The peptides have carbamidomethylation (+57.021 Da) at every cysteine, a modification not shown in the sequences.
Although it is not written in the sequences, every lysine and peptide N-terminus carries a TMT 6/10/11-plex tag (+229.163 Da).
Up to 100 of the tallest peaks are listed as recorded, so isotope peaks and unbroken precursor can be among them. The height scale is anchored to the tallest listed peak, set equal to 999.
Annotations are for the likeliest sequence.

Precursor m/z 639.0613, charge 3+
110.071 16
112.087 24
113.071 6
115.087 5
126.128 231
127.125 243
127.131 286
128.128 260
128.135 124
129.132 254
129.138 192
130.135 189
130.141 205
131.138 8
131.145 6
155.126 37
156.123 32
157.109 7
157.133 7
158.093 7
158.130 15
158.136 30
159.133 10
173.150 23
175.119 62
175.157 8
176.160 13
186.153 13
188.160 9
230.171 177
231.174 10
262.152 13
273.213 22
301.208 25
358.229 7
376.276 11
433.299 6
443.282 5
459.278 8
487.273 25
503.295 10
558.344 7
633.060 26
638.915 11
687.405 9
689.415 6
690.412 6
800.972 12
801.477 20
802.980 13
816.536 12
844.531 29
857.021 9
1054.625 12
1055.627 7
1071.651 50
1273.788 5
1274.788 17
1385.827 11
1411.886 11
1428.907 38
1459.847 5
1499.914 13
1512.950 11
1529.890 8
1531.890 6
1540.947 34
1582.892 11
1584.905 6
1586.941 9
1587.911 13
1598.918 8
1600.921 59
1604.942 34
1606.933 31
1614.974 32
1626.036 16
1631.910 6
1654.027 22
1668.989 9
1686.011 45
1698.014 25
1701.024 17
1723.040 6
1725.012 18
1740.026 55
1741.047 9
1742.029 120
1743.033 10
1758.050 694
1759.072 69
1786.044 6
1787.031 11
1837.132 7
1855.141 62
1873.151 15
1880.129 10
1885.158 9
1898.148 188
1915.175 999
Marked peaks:
m/z 1915.18: precursor
m/z 127.13: reporter ion
m/z 128.13: reporter ion
m/z 129.13: reporter ion
m/z 127.13: reporter ion
m/z 126.13: reporter ion
m/z 130.14: reporter ion
m/z 129.14: reporter ion
m/z 130.14: reporter ion
m/z 230.17: cleaved tag
m/z 128.14: reporter ion
m/z 175.12: y1
m/z 1071.65: y7
m/z 1428.91: y8
m/z 1540.95: b8
m/z 1614.97: y10
m/z 844.53: b4
m/z 633.06: precursor-H2O(3+)
m/z 301.21: b1
m/z 487.27: b3
m/z 112.09: immonium R-NH3
m/z 273.21: a1
m/z 1654.03: b9
m/z 1626.04: a9
m/z 262.15: y2
m/z 816.54: a4
m/z 1054.63: y7-NH3
m/z 1512.95: a8
m/z 1411.89: y8-NH3
m/z 231.17: cleaved tag iso1
m/z 503.30: y4
m/z 459.28: a3
m/z 131.14: reporter ion
m/z 358.23: b2
m/z 1055.63: y7-NH3 iso1
m/z 158.09: y1-NH3
m/z 157.11: y1-H2O
m/z 1723.04: b10-H2O
m/z 131.15: reporter ion
Interpretation: AGEKPNKQISR
Probability correct: 0.90
Monoisotopic mass: 1914.1619 Da; Error: +0.1 ppm; Share of listed intensity explained: 65%; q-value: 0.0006; Source protein: CTD small phosphatase-like protein 2 (CTDSPL2, Q05D32); Organism: Homo sapiens; Order taken from the database: P5-K7

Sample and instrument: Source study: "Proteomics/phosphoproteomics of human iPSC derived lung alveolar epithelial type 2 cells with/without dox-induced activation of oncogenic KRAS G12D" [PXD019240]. The sample material stems from Homo sapiens. Experimental condition: strain: iPSC line with NKX2-1 GFP and SFTPC tdTomato reporters; material: iPSC-derived alveolar epithelial type 2 cells; genotype: doxycycline-inducible KRAS G12D in AAVS1; extract: whole proteome; tmt mix: doxycycline vs vehicle. The peptides result from digestion with trypsin. Run on Q Exactive HF-X. Fragments with a clear isotope pattern were recalculated as singly charged ions.